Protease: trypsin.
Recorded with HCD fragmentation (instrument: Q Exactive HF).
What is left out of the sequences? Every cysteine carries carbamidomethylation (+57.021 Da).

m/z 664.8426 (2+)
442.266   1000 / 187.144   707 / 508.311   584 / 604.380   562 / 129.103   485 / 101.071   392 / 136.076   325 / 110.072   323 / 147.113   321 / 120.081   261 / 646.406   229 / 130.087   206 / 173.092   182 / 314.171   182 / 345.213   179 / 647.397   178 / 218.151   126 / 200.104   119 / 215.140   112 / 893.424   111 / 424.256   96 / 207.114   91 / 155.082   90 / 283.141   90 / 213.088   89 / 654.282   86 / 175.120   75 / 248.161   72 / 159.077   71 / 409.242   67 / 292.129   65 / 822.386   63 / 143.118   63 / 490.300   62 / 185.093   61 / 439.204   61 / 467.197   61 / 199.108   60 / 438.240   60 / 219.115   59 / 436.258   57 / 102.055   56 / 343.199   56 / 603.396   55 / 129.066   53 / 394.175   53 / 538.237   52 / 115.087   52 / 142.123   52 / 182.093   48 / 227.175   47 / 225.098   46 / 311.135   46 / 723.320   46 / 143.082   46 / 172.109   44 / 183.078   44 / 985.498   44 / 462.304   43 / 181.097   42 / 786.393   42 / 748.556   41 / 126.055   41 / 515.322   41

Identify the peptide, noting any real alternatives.
SAGNHAQGVAFAAK [99%]

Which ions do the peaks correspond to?
101.071 Imm-Q, 110.072 Imm-H, 120.081 Imm-F, 129.103 y1-H2O, 130.087 y1-NH3, 147.113 y1, 159.077 b2, 218.151 y2, 436.258 y4, 439.204 a5, 467.197 b5, 538.237 b6, 723.320 b8, 822.386 b9, 893.424 b10

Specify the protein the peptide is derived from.
Threonine dehydratase, mitochondrial (ILV1, P00927), residues 133 to 146.

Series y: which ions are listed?
y1, y2 and y4.